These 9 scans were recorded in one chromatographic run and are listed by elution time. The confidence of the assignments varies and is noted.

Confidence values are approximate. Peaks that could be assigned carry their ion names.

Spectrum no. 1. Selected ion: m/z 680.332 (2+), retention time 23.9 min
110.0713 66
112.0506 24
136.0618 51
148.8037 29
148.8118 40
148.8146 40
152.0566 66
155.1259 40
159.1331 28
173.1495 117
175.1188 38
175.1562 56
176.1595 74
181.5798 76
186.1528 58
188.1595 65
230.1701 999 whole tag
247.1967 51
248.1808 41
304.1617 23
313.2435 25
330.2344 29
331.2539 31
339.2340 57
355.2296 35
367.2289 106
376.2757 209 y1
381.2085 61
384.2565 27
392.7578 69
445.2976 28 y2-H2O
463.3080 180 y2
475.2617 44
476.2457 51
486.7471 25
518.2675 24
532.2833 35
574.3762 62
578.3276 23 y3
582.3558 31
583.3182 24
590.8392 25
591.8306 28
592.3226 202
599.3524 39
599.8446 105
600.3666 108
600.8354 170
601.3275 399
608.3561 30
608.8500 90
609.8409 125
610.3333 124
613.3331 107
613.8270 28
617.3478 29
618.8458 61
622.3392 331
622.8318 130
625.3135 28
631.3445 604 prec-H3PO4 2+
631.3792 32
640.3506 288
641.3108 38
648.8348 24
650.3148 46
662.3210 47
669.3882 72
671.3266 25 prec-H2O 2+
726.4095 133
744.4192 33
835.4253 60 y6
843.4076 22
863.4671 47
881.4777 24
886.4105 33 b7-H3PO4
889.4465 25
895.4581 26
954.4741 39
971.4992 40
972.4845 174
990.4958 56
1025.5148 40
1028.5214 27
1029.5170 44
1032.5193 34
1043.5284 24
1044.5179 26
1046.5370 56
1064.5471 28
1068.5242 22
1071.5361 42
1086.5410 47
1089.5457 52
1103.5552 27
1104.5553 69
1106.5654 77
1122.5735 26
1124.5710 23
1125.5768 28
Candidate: [+229.1629]-NT[+79.9663]DAADSK[+229.1629] [30%] / other [70%]
Observed mass: 1358.649 Da

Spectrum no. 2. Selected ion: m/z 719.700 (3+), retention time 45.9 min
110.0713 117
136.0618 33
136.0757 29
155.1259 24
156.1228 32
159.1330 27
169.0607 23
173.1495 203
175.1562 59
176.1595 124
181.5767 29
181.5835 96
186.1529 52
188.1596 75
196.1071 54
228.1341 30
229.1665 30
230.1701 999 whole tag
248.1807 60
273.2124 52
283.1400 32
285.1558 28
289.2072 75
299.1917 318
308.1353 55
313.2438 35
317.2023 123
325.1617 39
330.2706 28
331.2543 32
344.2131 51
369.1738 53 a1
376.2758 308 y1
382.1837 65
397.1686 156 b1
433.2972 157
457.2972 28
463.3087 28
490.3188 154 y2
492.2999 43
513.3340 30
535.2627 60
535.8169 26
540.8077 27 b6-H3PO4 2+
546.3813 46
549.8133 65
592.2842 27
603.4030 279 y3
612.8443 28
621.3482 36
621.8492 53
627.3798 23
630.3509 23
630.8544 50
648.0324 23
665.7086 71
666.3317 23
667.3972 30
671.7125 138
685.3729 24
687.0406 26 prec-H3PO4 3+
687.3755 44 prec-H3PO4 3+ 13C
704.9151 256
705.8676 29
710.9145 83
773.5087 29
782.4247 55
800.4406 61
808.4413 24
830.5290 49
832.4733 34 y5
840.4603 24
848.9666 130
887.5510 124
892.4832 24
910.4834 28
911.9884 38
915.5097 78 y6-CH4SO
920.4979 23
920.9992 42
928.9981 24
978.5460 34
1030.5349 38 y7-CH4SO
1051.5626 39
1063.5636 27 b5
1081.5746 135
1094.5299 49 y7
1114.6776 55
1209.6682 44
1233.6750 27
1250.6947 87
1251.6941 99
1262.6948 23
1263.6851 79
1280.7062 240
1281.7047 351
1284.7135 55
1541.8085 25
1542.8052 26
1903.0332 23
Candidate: [+229.1629]-S[+79.9663]PPK[+229.1629]DDM[+15.9949]NDINK[+229.1629] [90%]
Backbone bonds with an ion: 6 of 11
Observed mass: 2156.078 Da
Order not shown by the fragments: P2-D5, D6-M7, N8-D9

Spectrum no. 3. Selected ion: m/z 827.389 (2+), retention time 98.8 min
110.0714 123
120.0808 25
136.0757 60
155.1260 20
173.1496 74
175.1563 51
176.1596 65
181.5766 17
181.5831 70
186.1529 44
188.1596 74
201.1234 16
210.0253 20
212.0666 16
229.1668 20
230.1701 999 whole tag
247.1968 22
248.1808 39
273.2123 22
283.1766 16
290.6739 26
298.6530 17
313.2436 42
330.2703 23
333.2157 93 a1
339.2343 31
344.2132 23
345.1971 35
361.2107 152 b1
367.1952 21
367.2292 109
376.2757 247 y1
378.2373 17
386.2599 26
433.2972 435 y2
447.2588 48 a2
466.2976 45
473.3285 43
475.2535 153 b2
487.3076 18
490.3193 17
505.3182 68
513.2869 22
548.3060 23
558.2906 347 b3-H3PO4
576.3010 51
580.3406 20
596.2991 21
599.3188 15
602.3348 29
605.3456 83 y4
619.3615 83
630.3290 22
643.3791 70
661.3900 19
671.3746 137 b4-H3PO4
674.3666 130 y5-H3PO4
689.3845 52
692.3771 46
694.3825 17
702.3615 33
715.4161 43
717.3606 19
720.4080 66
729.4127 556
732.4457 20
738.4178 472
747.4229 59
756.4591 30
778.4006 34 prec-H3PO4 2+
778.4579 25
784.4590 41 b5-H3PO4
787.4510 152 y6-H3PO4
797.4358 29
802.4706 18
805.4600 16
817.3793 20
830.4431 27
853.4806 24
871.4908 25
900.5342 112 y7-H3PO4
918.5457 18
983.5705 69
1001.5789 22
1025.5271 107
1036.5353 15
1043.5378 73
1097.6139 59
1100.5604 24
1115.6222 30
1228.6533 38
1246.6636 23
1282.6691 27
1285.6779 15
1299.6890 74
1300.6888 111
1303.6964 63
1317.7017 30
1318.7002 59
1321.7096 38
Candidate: [+229.1629]-MNT[+79.9663]LIS[+79.9663]GDGK[+229.1629] [98%]
Backbone bonds with an ion: 5 of 9
Observed mass: 1652.763 Da
Order not shown by the fragments: T3-S6, G7-D8

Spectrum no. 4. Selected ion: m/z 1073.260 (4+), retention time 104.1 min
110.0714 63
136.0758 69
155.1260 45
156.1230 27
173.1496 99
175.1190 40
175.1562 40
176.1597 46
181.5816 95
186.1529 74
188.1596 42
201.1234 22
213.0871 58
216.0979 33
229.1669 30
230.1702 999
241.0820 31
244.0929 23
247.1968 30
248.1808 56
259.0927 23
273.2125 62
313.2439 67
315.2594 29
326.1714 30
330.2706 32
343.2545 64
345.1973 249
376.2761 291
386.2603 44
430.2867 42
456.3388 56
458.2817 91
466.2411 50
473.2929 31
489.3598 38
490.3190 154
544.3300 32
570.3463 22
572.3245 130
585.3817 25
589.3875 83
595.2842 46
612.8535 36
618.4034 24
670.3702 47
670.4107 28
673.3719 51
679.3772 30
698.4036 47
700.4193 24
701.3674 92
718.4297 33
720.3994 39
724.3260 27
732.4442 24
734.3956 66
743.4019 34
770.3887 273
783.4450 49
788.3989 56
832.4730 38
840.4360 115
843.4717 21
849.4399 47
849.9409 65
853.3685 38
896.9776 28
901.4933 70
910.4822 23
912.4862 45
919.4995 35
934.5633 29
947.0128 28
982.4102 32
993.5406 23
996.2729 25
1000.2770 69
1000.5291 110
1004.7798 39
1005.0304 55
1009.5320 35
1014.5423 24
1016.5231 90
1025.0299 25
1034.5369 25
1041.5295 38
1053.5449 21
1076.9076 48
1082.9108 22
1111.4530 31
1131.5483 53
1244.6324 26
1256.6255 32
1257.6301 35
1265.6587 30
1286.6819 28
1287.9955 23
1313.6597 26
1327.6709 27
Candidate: no peptide assigned
Observed mass: 4289.011 Da

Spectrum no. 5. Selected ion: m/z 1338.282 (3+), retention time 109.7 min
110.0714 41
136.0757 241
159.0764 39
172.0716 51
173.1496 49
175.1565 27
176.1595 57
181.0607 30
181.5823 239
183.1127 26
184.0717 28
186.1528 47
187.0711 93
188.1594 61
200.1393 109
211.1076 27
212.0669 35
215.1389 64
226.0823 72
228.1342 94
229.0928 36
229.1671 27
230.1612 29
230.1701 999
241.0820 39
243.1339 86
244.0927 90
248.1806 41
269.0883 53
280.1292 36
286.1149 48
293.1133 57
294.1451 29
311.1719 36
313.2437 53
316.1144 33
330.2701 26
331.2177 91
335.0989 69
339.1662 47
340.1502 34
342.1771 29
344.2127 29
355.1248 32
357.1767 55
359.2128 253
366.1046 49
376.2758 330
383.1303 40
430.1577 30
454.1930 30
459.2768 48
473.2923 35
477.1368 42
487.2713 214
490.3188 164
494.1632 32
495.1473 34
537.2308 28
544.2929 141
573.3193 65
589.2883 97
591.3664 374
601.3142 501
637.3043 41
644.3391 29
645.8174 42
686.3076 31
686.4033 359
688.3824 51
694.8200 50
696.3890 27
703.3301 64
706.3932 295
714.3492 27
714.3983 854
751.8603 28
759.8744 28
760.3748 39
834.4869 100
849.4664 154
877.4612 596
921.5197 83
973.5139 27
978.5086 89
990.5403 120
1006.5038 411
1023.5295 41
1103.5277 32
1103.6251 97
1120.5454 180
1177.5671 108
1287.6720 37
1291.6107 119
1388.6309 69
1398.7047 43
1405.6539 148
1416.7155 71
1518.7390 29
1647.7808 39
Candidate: no confident match
Observed mass: 4011.824 Da

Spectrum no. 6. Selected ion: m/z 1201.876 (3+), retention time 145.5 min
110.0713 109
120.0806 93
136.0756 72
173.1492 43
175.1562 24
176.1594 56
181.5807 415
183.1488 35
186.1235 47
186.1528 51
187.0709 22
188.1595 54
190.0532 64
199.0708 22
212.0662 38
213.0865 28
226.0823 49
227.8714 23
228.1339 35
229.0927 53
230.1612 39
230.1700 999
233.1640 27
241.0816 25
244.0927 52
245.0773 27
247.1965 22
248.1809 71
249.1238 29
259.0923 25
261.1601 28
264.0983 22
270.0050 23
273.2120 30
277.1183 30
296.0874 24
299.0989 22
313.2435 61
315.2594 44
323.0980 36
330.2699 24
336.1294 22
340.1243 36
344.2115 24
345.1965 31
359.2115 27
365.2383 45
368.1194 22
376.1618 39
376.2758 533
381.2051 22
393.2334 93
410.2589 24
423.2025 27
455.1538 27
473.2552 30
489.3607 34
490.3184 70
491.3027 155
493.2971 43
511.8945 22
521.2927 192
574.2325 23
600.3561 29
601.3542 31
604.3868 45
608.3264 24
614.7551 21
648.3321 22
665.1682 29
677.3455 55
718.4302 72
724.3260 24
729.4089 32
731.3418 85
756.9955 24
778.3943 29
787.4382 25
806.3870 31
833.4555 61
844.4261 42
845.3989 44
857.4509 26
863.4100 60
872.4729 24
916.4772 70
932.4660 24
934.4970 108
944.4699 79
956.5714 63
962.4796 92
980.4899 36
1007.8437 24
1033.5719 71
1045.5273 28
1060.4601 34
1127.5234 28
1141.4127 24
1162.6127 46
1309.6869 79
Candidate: no peptide assigned
Observed mass: 3602.606 Da

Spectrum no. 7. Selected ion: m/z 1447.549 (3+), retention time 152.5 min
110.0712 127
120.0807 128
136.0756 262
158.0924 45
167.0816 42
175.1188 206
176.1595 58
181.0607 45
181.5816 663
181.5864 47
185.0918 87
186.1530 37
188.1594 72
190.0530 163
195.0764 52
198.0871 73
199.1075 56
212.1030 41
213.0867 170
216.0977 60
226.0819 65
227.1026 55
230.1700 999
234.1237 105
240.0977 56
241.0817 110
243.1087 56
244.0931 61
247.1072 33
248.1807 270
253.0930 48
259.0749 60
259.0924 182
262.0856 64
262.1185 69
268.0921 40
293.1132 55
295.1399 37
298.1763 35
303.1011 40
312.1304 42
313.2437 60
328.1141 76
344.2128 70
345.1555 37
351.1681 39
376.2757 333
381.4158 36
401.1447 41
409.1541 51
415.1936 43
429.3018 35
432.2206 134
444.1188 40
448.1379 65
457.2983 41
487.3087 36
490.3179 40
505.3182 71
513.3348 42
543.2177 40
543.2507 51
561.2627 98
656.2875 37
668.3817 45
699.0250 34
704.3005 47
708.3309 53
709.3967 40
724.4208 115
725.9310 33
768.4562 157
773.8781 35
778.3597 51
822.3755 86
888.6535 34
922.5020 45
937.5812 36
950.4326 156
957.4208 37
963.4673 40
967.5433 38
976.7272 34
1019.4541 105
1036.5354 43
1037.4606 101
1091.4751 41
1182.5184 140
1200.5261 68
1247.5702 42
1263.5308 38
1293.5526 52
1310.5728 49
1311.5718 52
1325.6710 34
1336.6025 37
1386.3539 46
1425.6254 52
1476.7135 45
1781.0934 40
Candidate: none found
Observed mass: 4339.625 Da

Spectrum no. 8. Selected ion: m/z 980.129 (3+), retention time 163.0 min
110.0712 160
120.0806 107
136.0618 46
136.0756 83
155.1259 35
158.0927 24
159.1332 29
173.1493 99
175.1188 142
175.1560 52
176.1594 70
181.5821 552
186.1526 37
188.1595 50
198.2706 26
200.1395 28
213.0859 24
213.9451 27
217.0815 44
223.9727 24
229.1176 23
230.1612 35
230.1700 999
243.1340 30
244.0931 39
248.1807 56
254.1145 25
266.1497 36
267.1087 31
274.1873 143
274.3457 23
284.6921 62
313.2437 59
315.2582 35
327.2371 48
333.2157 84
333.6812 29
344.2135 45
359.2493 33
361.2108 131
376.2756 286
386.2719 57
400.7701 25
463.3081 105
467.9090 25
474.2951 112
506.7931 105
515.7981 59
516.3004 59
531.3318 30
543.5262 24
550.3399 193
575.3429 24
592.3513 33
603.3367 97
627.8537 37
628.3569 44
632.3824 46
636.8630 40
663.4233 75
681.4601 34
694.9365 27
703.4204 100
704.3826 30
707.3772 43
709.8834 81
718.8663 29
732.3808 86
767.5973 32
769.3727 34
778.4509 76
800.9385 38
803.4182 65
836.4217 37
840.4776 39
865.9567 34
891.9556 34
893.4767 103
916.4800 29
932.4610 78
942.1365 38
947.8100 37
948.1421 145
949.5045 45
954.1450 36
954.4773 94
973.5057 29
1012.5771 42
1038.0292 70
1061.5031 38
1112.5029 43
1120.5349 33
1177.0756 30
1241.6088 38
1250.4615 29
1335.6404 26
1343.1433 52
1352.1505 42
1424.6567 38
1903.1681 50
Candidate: unassigned
Observed mass: 2937.365 Da

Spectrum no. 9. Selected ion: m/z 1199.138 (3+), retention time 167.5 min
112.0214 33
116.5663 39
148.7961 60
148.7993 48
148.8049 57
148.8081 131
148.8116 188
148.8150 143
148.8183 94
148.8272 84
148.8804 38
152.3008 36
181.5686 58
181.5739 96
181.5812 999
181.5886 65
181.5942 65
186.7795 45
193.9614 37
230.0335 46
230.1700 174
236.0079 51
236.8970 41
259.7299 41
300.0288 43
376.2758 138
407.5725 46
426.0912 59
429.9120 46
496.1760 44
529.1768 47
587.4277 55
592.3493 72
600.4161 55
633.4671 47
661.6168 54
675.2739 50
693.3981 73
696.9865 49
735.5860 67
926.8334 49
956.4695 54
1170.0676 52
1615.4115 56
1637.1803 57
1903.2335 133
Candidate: unassigned
Observed mass: 3594.392 Da

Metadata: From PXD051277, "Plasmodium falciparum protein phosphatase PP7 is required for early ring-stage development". The origin of the sample is Plasmodium falciparum 3D7. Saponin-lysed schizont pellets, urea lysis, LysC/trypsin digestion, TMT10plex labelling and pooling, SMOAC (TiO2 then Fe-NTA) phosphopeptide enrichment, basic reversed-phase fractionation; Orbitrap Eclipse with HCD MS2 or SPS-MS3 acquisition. Proteins were digested with trypsin. The instrument was Orbitrap Eclipse, and the fragmentation method was HCD.